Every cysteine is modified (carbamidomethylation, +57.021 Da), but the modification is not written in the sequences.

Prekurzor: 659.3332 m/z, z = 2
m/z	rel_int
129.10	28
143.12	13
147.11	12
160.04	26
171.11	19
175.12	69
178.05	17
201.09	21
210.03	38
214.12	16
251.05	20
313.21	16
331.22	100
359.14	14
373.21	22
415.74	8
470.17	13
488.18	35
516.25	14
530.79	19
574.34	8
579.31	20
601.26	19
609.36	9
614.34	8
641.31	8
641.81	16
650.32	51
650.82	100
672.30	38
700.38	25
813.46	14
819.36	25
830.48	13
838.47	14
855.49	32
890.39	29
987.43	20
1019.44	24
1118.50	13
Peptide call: CPTEIAISDRR
Confidence in the match: almost certain
Close rivals: none found
Modifications: only the fixed ones
Chemical formula: C53H92N18O19S
Calculated monoisotopic mass: 1316.6507 Da
Share of listed intensity explained: 58%
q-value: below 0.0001
Organism: Pseudomonas aeruginosa
Neutral mass: 1316.652 Da
Residues the ladder does not order: I7-D9
Explained peaks:
* 650.82 = precursor-NH3²⁺
* 331.22 = y2
* 175.12 = y1
* 650.32 = precursor-H2O²⁺
* 672.30 = b6
* 488.18 = b4
* 700.38 = y6-NH3
* 987.43 = b9
* 579.31 = y10²⁺
* 601.26 = b5
* 530.79 = y9²⁺
* 313.21 = y2-H2O
* 516.25 = y4-NH3
* 359.14 = b3
* 813.46 = y7-NH3
* 830.48 = y7
* 470.17 = b4-H2O
* 415.74 = y7²⁺

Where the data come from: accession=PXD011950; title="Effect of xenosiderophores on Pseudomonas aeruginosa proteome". The material is from Pseudomonas aeruginosa PAO1. Sample conditions: strain: PAO1; material: cell lysate; medium: iron-starvation medium. For digestion, trypsin was used. The instrument in this experiment was Q Exactive.